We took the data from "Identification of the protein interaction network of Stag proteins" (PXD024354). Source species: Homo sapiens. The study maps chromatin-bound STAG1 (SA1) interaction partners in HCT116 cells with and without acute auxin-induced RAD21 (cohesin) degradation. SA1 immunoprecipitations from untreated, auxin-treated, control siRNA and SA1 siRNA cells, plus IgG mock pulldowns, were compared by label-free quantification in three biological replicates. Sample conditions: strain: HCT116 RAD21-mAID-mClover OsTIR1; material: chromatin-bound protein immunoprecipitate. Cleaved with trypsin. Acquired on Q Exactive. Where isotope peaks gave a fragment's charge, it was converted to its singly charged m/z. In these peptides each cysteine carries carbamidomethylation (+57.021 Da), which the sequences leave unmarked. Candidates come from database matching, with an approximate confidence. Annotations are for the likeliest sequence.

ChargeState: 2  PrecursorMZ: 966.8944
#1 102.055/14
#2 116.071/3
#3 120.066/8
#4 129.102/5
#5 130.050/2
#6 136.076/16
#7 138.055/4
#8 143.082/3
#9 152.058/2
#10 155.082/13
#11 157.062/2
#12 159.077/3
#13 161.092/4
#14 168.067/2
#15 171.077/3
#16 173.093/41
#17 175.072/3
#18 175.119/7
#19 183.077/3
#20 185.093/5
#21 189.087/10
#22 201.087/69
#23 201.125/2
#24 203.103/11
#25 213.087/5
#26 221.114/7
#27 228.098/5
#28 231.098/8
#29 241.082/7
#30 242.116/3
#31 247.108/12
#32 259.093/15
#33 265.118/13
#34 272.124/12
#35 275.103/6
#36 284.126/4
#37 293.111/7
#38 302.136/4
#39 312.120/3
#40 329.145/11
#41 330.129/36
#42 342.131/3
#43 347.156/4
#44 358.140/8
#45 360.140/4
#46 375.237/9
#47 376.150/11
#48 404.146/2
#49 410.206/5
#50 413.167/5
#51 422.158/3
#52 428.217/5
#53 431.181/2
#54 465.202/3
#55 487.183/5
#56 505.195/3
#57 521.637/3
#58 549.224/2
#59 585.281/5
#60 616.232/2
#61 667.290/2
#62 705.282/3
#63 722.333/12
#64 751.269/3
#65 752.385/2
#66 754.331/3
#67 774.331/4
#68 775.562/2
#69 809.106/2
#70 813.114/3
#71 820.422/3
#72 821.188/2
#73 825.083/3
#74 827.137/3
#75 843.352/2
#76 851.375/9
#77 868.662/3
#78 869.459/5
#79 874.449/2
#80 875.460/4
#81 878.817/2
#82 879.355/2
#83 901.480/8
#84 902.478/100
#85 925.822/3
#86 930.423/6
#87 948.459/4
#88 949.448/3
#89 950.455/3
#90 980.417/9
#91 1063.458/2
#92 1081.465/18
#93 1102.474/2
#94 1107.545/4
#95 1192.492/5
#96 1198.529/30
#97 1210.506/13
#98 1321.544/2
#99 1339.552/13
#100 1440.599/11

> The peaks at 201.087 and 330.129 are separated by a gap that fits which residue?
Spacing 129.042 -> glutamate (E), residue mass 129.043.

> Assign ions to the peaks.
120.066 y1
221.114 y2
722.333 y6
851.375 y7
980.417 y8
1081.465 y9
1210.506 y10
1339.552 y11
1440.599 y12
201.087 b2
330.129 b3
102.055 y1-H2O
203.103 y2-H2O
1063.458 y9-H2O
1192.492 y10-H2O
1321.544 y11-H2O
183.077 b2-H2O
312.120 b3-H2O
173.093 a2
302.136 a3
342.131 int(TEE-H2O)
360.140 int(TEE)
404.146 int(EEY-H2O)
422.158 int(EEY)
136.076 immonium Y

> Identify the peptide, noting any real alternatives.
1. AEEYTEETEEREESTT: very high